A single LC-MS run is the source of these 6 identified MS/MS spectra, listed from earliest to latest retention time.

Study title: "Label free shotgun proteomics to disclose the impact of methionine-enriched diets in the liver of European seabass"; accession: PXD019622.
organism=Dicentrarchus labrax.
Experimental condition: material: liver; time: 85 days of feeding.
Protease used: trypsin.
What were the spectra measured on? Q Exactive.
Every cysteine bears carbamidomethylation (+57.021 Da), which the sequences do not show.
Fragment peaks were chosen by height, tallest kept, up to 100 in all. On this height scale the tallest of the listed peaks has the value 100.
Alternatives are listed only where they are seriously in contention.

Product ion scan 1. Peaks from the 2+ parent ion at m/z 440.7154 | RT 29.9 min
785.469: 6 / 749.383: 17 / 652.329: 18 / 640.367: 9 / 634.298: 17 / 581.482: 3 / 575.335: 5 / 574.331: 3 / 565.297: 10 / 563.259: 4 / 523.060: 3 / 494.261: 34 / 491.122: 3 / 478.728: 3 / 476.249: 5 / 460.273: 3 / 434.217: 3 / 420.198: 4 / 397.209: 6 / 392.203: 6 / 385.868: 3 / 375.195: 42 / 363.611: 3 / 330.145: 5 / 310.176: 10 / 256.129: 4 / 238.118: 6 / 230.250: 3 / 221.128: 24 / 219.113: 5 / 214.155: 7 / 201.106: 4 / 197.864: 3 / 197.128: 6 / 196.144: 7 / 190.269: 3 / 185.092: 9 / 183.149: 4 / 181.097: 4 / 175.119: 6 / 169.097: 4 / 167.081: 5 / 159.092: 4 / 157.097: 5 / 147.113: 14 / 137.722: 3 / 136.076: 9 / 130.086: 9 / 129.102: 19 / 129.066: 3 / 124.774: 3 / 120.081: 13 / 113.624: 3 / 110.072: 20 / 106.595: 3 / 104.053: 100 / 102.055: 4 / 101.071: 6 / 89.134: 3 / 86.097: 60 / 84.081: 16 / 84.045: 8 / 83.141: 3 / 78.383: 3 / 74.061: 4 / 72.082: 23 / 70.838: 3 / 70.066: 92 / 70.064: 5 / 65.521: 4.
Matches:
  MPSAPSYK (99%)
Elemental formula: C39H61N9O12S
Theoretical neutral mass: 879.4160 Da
Matched intensity: 57%
Cleavages seen: 7 of 7
Precursor neutral mass: 879.416 Da
Annotated peaks:
- y(1), 147.113
- y(2), 310.176
- y(3), 397.209
- y(4), 494.261
- y(5), 565.297
- y(6), 652.329
- y(7), 749.383
- y(7)++, 375.195
- y(1)-H2O, 129.102
- y(1)-NH3, 130.086
- y(4)-H2O, 476.249
- a(2), 201.106
- int. PS-CO, 157.097
- int. PS-H2O, 167.081
- int. AP, 169.097
- int. PS, 185.092
- int. PSA-H2O, 238.118
- int. PSA, 256.129
- immonium P, 70.066
- immonium K-NH3, 84.081
- immonium M, 104.053
- immonium Y, 136.076

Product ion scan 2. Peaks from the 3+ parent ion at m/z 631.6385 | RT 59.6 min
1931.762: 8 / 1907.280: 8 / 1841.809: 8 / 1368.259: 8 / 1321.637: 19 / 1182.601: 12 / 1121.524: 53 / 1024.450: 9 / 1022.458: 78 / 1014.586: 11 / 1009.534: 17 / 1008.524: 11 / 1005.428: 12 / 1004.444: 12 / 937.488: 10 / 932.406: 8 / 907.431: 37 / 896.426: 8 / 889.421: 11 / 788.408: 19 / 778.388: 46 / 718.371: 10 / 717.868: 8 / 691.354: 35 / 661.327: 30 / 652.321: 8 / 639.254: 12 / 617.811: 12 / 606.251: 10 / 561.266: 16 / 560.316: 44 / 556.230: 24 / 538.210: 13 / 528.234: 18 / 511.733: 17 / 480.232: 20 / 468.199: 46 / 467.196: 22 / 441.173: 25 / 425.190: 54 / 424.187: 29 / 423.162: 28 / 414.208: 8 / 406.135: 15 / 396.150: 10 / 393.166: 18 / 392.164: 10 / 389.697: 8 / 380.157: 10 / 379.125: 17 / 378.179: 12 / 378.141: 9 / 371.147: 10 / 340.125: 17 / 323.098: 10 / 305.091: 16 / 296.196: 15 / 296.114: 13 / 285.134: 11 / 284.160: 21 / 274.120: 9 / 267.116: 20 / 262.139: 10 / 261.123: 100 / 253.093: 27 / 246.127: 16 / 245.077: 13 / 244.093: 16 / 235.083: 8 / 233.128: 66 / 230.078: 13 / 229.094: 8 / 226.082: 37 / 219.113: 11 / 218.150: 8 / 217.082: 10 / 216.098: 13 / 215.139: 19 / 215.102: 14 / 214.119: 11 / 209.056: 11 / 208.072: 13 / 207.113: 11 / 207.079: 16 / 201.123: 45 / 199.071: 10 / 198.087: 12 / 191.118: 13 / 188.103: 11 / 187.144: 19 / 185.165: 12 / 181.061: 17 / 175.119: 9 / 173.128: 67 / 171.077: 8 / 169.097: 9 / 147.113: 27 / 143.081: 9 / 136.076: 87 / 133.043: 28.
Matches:
  ENNTLSLVDESMGNNKK (99%)
Elemental formula: C76H129N23O31S
Theoretical neutral mass: 1891.8946 Da
Matched intensity: 30%
Cleavages seen: 11 of 16
Species: Dicentrarchus labrax
Precursor neutral mass: 1891.894 Da
Annotated peaks:
- y(1), 147.113
- y(5), 560.316
- y(6), 691.354
- y(7), 778.388
- y(7)++, 389.697
- y(8), 907.431
- y(9), 1022.458
- y(9)++, 511.733
- y(10), 1121.524
- y(10)++, 561.266
- y(11)++, 617.811
- y(12), 1321.637
- y(12)++, 661.327
- y(13)++, 717.868
- b(2), 244.093
- y(8)-H2O, 889.421
- y(9)-H2O, 1004.444
- y(9)-NH3, 1005.428
- y(12)-H2O++, 652.321
- b(2)-H2O, 226.082
- b(3)-H2O, 340.125
- b(4)-H2O, 441.173
- a(2), 216.098
- int. GNNK, 414.208
- y(13)++ 13C, 718.371

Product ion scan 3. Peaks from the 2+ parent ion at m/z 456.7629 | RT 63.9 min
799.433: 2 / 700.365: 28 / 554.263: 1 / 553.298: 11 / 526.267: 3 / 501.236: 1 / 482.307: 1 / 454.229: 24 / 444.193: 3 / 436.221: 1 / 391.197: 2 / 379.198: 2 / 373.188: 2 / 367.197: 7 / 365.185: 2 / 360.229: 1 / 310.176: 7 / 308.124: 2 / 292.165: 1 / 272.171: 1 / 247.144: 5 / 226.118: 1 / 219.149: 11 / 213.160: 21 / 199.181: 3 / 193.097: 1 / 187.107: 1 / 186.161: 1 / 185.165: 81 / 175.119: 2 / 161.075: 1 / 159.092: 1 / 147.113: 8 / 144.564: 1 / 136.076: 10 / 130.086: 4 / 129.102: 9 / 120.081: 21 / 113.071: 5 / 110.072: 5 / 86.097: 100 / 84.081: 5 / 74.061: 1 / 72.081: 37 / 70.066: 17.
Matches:
  LVFVSGYK (99%)
Elemental formula: C45H69N9O11
Theoretical neutral mass: 911.5117 Da
Matched intensity: 88%
Cleavages seen: 7 of 7
Species: Dicentrarchus labrax
Precursor neutral mass: 911.511 Da
Annotated peaks:
- y(1), 147.113
- y(2), 310.176
- y(3), 367.197
- y(4), 454.229
- y(5), 553.298
- y(6), 700.365
- y(7), 799.433
- b(2), 213.160
- b(3), 360.229
- y(1)-H2O, 129.102
- y(1)-NH3, 130.086
- y(2)-H2O, 292.165
- y(4)-H2O, 436.221
- a(2), 185.165
- int. VS, 187.107
- int. VF-CO, 219.149
- int. VF, 247.144
- int. SGY, 308.124
- int. FVSG, 391.197
- immonium V, 72.081
- immonium K-NH3, 84.081
- immonium L/I, 86.097
- immonium F, 120.081
- immonium Y, 136.076

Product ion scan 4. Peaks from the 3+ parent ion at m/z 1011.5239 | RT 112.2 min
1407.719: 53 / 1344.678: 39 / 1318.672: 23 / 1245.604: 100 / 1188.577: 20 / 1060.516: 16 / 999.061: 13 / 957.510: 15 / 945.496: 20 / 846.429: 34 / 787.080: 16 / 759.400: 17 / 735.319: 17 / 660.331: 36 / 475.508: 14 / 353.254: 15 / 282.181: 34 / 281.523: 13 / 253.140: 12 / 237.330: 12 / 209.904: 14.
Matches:
  GVSQAVEHINSTIAPALVGQDVSVVEQER (90%)
Elemental formula: C129H214N38O46
Theoretical neutral mass: 3031.5574 Da
Matched intensity: 73%
Cleavages seen: 9 of 28
Precursor neutral mass: 3031.550 Da
Annotated peaks:
- y(5), 660.331
- y(6), 759.400
- y(7), 846.429
- y(8), 945.496
- y(9), 1060.516
- y(10), 1188.577
- y(11), 1245.604
- y(12), 1344.678
- b(14), 1407.719
- b(13)-H2O, 1318.672
- int. IAP, 282.181

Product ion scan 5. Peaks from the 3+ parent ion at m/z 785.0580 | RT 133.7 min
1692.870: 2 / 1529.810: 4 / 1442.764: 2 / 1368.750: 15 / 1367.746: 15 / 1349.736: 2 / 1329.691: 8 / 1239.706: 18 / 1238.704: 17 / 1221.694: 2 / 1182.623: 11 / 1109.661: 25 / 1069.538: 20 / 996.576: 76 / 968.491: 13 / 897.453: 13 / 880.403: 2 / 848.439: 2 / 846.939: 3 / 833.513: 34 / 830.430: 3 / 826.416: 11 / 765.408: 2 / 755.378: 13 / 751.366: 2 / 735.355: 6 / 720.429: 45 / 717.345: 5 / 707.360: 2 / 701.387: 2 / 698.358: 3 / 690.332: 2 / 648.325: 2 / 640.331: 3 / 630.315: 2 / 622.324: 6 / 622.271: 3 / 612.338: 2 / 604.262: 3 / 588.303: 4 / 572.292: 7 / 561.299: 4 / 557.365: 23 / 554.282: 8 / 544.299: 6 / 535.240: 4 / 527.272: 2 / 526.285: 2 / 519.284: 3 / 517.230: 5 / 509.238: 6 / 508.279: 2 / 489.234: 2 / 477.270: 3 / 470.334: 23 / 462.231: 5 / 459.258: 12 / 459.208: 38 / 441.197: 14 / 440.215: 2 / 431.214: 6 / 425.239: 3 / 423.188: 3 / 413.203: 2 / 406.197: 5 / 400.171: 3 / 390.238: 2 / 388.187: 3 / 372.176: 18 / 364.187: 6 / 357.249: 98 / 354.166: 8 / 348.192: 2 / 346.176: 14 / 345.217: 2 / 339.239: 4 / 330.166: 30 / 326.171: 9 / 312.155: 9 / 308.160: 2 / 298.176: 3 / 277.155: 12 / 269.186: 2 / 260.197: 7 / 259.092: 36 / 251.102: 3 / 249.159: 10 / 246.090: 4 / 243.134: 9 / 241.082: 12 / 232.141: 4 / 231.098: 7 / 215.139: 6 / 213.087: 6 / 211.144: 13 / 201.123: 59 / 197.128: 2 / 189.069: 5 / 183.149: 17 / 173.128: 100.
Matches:
  MGGSSGALYSLFLTAAAGHVTEGR (90%)
Elemental formula: C102H161N29O33S
Theoretical neutral mass: 2352.1532 Da
Matched intensity: 11%
Cleavages seen: 16 of 23
Species: Dicentrarchus labrax
Precursor neutral mass: 2352.152 Da
Annotated peaks:
- y(2), 232.141
- y(4), 462.231
- y(5), 561.299
- y(6), 698.358
- y(7), 755.378
- y(8), 826.416
- y(9), 897.453
- y(10), 968.491
- y(11), 1069.538
- y(12), 1182.623
- y(13), 1329.691
- y(14), 1442.764
- y(15), 1529.810
- y(15)++, 765.408
- y(16), 1692.870
- y(16)++, 846.939
- b(2), 189.069
- b(3), 246.090

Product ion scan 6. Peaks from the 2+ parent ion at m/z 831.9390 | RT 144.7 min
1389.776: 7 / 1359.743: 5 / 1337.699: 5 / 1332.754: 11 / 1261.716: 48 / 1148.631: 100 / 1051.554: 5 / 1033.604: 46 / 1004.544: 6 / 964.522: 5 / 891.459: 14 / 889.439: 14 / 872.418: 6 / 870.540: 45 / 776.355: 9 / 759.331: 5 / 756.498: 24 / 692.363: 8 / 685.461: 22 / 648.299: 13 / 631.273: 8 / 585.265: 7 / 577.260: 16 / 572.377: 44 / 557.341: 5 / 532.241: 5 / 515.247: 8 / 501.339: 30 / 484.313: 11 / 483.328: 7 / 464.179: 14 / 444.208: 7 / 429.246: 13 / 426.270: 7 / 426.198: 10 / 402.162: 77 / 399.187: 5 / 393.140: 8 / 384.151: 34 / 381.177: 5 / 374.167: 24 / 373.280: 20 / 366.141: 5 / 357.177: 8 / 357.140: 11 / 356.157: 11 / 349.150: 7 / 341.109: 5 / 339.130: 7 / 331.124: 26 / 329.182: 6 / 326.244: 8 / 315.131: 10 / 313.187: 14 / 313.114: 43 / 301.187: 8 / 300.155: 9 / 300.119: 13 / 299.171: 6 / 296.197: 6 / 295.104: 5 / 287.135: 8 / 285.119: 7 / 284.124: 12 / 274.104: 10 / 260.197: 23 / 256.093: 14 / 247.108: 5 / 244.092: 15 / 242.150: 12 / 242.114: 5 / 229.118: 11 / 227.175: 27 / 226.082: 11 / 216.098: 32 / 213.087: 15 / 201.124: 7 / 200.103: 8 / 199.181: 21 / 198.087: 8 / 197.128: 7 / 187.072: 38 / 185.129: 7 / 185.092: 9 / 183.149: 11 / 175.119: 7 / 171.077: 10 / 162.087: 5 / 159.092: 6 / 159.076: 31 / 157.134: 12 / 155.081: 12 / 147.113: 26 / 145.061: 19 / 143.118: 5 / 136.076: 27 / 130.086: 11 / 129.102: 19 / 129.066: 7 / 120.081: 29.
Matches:
  DASGAIDYNALAQLLK (99%)
Elemental formula: C73H119N19O25
Theoretical neutral mass: 1661.8625 Da
Matched intensity: 68%
Cleavages seen: 14 of 15
Species: Dicentrarchus labrax
Precursor neutral mass: 1661.863 Da
Annotated peaks:
- y(1), 147.113
- y(2), 260.197
- y(3), 373.280
- y(4), 501.339
- y(5), 572.377
- y(6), 685.461
- y(7), 756.498
- y(8), 870.540
- y(9), 1033.604
- y(10), 1148.631
- y(11), 1261.716
- y(12), 1332.754
- y(13), 1389.776
- b(2), 187.072
- b(3), 274.104
- b(4), 331.124
- b(5), 402.162
- b(6), 515.247
- y(1)-H2O, 129.102
- y(1)-NH3, 130.086
- y(4)-H2O, 483.328
- y(4)-NH3, 484.313
- b(3)-H2O, 256.093
- b(4)-H2O, 313.114
- b(5)-H2O, 384.151
- a(2), 159.076
- a(5), 374.167
- int. GA, 129.066
- int. SG, 145.061
- int. AI-CO, 157.134
- int. AI, 185.129
- int. ASG-H2O, 198.087
- int. AQ, 200.103
- int. ID-CO, 201.124
- int. ASG, 216.098
- int. ID, 229.118
- int. QL, 242.150
- int. ASGA, 287.135
- int. NAL, 299.171
- int. AID, 300.155
- int. LAQ, 313.187
- int. SGAI, 329.182
- int. YNA, 349.150
- int. GAID, 357.177
- int. DYN, 393.140
- int. LAQL, 426.270
- int. DYNA, 464.179
- immonium Y, 136.076
Further peaks fit a co-eluting peptide: ILVANFLAQTEALMK (2+), giving b(2) 227.175, b(3) 326.244, y(6) 692.363, y(8) 891.459, y(9) 1004.544